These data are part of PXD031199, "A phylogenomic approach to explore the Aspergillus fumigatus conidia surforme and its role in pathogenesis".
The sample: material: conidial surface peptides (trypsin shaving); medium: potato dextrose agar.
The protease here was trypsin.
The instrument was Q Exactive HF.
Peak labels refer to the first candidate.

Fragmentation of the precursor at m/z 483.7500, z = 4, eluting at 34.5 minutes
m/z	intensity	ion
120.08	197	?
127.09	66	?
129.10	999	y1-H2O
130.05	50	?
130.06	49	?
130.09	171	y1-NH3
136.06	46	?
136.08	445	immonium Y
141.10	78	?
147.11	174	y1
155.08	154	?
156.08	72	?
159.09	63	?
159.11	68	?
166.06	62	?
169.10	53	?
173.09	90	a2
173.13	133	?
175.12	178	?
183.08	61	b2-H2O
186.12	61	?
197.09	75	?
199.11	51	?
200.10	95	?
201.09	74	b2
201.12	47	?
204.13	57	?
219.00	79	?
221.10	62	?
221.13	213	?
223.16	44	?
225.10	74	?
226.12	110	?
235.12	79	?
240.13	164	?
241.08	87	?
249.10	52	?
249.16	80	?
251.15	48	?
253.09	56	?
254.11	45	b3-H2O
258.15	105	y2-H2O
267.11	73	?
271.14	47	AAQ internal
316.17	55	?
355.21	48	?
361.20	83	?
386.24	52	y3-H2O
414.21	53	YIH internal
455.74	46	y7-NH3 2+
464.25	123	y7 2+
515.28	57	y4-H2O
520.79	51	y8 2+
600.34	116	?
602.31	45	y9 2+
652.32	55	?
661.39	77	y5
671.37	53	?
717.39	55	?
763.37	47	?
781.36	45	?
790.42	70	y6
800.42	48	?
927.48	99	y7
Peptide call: EAAQESLYIHEKEKEK
Probability: 90%
PTMs: none; Formula: C84H134N22O30; Theoretical neutral mass: 1930.9636 Da; Precursor mass error: +3.8 ppm; Explained intensity: 45%; Observed mass: 1930.971 Da